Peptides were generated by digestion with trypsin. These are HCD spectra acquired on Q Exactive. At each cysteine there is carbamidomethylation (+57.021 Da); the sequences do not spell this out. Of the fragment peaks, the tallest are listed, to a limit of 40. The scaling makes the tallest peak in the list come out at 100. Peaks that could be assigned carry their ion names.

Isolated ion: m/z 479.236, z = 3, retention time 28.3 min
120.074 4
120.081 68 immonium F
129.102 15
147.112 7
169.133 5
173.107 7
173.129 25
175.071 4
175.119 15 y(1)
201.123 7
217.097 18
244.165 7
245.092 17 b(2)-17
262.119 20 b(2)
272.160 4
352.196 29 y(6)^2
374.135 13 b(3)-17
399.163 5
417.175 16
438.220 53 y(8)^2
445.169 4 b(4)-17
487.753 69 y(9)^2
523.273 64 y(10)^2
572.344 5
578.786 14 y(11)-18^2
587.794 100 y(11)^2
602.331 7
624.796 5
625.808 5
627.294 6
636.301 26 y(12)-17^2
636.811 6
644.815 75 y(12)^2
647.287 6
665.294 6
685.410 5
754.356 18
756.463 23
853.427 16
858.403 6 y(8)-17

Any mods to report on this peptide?
No, none to report.

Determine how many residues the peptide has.
Residues: 13.

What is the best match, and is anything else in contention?
FNEAVGDRATAER (prob. 0.99)

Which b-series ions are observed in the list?
b2.